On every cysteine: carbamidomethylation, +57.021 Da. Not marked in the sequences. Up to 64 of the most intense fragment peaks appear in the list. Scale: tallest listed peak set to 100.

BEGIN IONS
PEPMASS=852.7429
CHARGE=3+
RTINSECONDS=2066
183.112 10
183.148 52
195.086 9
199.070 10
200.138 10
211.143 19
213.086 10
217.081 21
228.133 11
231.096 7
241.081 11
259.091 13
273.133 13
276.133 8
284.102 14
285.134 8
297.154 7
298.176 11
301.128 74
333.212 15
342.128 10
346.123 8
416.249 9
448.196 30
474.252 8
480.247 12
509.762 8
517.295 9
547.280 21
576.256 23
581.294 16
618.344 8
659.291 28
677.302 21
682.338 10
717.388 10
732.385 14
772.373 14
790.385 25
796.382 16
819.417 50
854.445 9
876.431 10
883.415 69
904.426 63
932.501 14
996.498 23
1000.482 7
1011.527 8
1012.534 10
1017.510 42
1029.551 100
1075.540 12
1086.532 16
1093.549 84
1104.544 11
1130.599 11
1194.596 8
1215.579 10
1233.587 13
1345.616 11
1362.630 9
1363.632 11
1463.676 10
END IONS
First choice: YHFQTLNLSEETPLSNTTM(ox)SVK
Match probability: 99%
Modified residues: oxidation on M19
Molecular formula: C111H174N28O39S
Explained intensity: 91%
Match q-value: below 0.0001
Measured neutral mass: 2555.207 Da
Peak identities: 183.148 is internal-PL-CO, 199.070 is internal-SE-H2O, 200.138 is internal-LN-CO, 211.143 is internal-PL, 213.086 is internal-ET-H2O, 217.081 is internal-SE, 228.133 is internal-LN, 231.096 is internal-ET, 241.081 is internal-EE-H2O, 259.091 is internal-EE, 273.133 is a2, 276.133 is internal-FQ, 285.134 is internal-HF, 298.176 is internal-PLS, 301.128 is b2, 333.212 is y3, 346.123 is internal-SEE, 416.249 is y4-CH4SO, 448.196 is b3, 480.247 is y4, 517.295 is y5-CH4SO, 547.280 is y10++, 576.256 is b4, 581.294 is y5, 618.344 is y6-CH4SO, 659.291 is b5-H2O, 677.302 is b5, 682.338 is y6, 732.385 is y7-CH4SO, 772.373 is b6-H2O, 790.385 is b6, 796.382 is y7, 819.417 is y8-CH4SO, 876.431 is a7, 883.415 is y8, 904.426 is b7, 932.501 is y9-CH4SO, 996.498 is y9, 1000.482 is b8-NH3, 1017.510 is b8, 1029.551 is y10-CH4SO, 1075.540 is y10-H2O, 1086.532 is b9-H2O, 1093.549 is y10, 1104.544 is b9, 1130.599 is y11-CH4SO, 1194.596 is y11, 1215.579 is b10-H2O, 1233.587 is b10, 1362.630 is b11, 1363.632 is b11 iso1, 1463.676 is b12

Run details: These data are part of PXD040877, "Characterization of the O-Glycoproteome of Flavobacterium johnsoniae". Biological source: Flavobacterium johnsoniae UW101. Sample details: strain: UW101; material: soluble fraction; extract: SDS-PAGE gel bands, trypsin digest. Enzyme used for proteolysis: trypsin. Acquired on Orbitrap Fusion Lumos.